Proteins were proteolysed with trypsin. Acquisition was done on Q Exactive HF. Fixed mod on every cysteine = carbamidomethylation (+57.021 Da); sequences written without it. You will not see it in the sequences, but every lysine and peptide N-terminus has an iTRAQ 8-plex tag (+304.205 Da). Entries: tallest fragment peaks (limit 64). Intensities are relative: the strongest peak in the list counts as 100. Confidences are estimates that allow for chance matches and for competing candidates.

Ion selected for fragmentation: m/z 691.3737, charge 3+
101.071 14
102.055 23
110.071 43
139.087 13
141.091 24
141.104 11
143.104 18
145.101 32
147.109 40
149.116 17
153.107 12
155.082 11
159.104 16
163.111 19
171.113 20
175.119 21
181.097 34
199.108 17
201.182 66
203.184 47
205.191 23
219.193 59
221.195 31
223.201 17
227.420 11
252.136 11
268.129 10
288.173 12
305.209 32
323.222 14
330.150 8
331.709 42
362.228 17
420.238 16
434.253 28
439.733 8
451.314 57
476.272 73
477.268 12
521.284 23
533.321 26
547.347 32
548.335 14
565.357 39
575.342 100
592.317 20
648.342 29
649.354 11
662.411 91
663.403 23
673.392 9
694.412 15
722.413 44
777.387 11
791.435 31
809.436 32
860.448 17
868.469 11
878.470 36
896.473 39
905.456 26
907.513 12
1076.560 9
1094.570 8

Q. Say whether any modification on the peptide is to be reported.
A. Negative.

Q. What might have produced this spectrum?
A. GNVFSSPTASGTPNK
Confidence: confident, 99%
Not ruled out: none

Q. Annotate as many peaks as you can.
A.
m/z 305.209: tag ion
m/z 331.709: y3++
m/z 362.228: b1
m/z 451.314: y1
m/z 476.272: b2
m/z 547.347: a3
m/z 548.335: y2-NH3
m/z 565.357: y2
m/z 575.342: b3
m/z 662.411: y3
m/z 694.412: a4
m/z 722.413: b4
m/z 791.435: b5-H2O
m/z 809.436: b5
m/z 878.470: b6-H2O
m/z 896.473: b6
m/z 907.513: y6
m/z 1076.560: b8-H2O
m/z 1094.570: b8

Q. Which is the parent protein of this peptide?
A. Caldesmon 1 (A0A8C2NU39), residues 714 to 728; it is shared, with other genes numbering 8.